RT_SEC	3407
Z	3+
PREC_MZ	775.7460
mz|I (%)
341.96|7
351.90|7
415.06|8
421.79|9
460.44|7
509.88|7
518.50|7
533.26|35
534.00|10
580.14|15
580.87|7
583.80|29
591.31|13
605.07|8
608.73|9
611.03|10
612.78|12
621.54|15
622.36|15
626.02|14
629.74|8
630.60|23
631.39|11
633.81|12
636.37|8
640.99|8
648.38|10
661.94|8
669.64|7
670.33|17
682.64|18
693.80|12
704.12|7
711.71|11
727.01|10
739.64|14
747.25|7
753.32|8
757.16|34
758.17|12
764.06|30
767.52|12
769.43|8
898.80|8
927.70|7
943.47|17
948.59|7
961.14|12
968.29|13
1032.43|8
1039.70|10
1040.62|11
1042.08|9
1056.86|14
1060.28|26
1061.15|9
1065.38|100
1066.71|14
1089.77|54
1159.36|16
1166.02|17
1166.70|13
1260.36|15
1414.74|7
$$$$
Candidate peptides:
1) LDAGNGFQGTVVTPFFDSLLVK (probable, 90%)
Elemental formula: C108H165N25O32
Theoretical neutral mass: 2324.2052 Da
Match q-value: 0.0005
Observed mass: 2324.216 Da
Order taken from the database: L1-T10, F15-V21
Fragment annotation: 1065.38 y9, 1089.77 b21 2+, 533.26 y9 2+, 583.80 y10 2+, 1060.28 b11, 630.60 b13 2+, 682.64 y12 2+, 670.33 b14-H2O 2+, 1159.36 b12, 1260.36 b13, 580.14 b12 2+, 1166.70 y10, 968.29 y8, 633.81 y11 2+, 961.14 b10, 1061.15 b11 isotope, 341.96 y3-NH3

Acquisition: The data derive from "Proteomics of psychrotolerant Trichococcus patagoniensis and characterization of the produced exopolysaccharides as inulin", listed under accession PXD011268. Taxonomy: Trichococcus patagoniensis. Recorded for this sample: strain: DSM 18806T; material: cells; treatment: growth at 30 °C; extract: French press lysate, in-gel tryptic digest; fraction: gel slice b. The digestion used trypsin. The mass spectrometer used was LTQ Orbitrap, with CID as the fragmentation method. Fragment masses are of low resolution, good to about 0.5 m/z.